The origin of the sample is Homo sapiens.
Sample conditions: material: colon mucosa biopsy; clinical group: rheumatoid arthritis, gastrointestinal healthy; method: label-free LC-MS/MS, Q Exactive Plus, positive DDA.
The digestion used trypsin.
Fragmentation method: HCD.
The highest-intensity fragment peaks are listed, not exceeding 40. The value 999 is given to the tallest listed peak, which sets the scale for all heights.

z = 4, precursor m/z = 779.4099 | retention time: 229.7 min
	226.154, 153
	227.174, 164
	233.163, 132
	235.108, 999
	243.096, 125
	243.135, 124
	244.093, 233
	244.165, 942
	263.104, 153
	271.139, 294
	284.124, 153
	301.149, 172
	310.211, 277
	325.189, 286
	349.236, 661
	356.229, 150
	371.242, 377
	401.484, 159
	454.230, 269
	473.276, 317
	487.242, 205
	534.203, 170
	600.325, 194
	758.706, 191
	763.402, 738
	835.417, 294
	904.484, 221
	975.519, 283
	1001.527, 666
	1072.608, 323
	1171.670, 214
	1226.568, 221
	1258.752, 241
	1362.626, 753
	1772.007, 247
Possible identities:
#1 FRVVSMDENFHPLNELIPLVYIQDPK isolated at M+1	high, 85%
#2 something unlisted	very low, 15%
Modifications: none | Elemental formula: C144H221N35O40S | Calculated mass: 3112.6056 Da | Intensity explained: 43% | Backbone bonds with an ion: 7 of 25 | Protein: Alpha-2-macroglobulin (A2M, P01023) | Taxon: Homo sapiens | Stretches of unproven order: F1-D7, E8-H11, P12-I17, P18-V20, Q23-D24, P25-K26
Fragment matches: 244.165: y2, 1362.626: b11, 763.402: y6, 1072.608: y9, 473.276: internal PLVY, 835.417: b7, 325.189: internal PLN, 310.211: internal PLV, 454.230: internal PLNE, 487.242: y4, 600.325: y5, 226.154: y2-H2O